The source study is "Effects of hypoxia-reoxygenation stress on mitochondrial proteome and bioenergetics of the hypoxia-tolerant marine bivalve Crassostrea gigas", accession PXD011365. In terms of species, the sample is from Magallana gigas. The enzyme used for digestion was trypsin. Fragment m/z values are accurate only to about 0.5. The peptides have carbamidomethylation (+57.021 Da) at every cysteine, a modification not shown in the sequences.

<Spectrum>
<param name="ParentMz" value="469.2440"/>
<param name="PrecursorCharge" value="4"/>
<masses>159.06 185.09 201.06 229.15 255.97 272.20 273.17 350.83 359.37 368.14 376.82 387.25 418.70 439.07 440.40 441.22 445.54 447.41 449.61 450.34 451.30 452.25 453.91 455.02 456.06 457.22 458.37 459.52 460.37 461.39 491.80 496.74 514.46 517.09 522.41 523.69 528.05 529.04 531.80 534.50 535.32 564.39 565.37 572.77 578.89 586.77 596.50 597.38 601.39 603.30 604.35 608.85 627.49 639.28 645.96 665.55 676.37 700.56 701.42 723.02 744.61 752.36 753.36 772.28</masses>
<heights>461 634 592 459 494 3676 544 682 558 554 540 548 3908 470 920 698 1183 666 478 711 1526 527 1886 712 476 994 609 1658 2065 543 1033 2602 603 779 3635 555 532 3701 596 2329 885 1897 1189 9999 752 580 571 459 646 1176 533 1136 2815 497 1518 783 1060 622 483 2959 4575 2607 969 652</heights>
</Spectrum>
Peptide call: GTDISFPIYSIHRDPR
Est. probability: 99%
Mods: none
Formula: C84H128N24O25
Precursor mass error: -0.7 ppm
Share of listed intensity explained: 43%
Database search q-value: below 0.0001
Identified fragments: b2 at 159.06 | y2 at 272.20 | y10^3 at 418.70 | y12^3 or b13^3 at 496.74 | y8^2 at 522.41 | y13^3 at 534.50 | y14^3 at 572.77 | y9^2 at 578.89 | b6-H2O at 603.30 | b6-H2O+i at 604.35 | y10^2 at 627.49 | y12^2 or b13^2 at 744.61